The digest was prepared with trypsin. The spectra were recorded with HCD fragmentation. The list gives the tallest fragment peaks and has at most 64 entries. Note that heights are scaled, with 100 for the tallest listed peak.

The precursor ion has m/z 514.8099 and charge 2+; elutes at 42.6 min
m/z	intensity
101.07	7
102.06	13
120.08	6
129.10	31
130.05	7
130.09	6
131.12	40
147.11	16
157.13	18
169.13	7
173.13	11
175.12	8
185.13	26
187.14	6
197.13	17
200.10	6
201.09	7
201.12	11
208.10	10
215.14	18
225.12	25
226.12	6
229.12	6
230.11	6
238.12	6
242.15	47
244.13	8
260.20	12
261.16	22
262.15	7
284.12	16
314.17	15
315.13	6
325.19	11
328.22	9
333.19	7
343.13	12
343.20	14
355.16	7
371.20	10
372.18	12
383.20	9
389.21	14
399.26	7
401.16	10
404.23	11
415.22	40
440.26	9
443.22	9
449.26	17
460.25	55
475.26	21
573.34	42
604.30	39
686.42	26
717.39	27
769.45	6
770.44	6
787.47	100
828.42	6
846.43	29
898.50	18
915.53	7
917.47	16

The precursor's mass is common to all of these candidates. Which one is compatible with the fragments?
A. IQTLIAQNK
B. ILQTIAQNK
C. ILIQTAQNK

Answer: A
Compare the matched b and y ions: 10 for A, 6 for B and 5 for C.

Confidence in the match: secure, 99%
Assigned peaks: imm. Q (101.07); y1-H2O (129.10); y1-NH3 (130.09); y1 (147.11); internal-TL-CO (187.14); internal-TL-H2O (197.13); internal-AQ (200.10); internal-TL (215.14); b2-NH3 (225.12); internal-QT (230.11); b2 (242.15); y2-NH3 (244.13); y2 (261.16); b3-H2O (325.19); internal-TLI (328.22); b3 (343.20); y3-H2O (371.20); y3-NH3 (372.18); y3 (389.21); internal-TLIA (399.26); y4-NH3 (443.22); y8-H2O++ (449.26); y4 (460.25); y5 (573.34); y6 (686.42); y7-H2O (769.45); y7-NH3 (770.44); y7 (787.47); y8-NH3 (898.50); y8 (915.53)
Likely interfering peptide: LAEIEAAASR [z=2] - y1 (175.12); b2 (185.13); y2 (262.15); b3 (314.17); y3 (333.19); y4 (404.23); y5 (475.26); y6 (604.30); y7 (717.39); y8 (846.43); y9 (917.47)